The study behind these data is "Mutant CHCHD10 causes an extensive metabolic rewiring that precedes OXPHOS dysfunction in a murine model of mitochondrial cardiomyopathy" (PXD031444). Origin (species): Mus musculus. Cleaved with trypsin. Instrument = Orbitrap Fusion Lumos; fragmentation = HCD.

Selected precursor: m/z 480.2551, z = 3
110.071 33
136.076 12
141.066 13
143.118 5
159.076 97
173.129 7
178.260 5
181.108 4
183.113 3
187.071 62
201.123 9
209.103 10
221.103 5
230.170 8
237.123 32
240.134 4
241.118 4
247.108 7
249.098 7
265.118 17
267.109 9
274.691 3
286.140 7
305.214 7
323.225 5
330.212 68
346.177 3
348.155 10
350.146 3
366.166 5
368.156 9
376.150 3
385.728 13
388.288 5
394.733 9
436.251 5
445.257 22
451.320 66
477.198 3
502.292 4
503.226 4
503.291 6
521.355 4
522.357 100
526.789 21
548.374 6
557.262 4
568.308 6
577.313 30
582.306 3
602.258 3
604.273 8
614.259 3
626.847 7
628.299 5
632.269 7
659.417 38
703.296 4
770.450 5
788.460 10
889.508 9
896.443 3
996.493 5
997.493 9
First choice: DAVTYTEHAK[TMTpro] [very strong, 99%]
PTMs: a TMTpro tag on K10
Formula: C57[13C]7H100N14[15N]2O21
Theoretical neutral mass: 1437.7424 Da
Share of listed intensity explained: 84%
Bonds covered: 8 of 9
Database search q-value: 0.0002
Observed mass: 1437.743 Da
Ions assigned: 110.071 (imm. H); 136.076 (imm. Y); 159.076 (a2); 173.129 (int. VT-CO); 181.108 (int. HA-CO); 183.113 (int. VT-H2O); 187.071 (b2); 201.123 (int. VT); 209.103 (int. HA); 237.123 (int. TY-CO); 247.108 (int. TY-H2O); 249.098 (int. EH-H2O); 265.118 (int. TY); 267.109 (int. EH); 286.140 (b3); 305.214 (whole tag); 330.212 (y3++); 348.155 (int. TYT-H2O); 350.146 (int. TEH-H2O); 366.166 (int. TYT); 368.156 (int. TEH); 385.728 (y4-H2O++); 394.733 (y4++); 436.251 (y5-H2O++); 445.257 (y5++); 451.320 (y1); 522.357 (y2); 526.789 (y6++); 568.308 (y7-H2O++); 577.313 (y7++); 626.847 (y8++); 659.417 (y3); 770.450 (y4-H2O); 788.460 (y4); 889.508 (y5)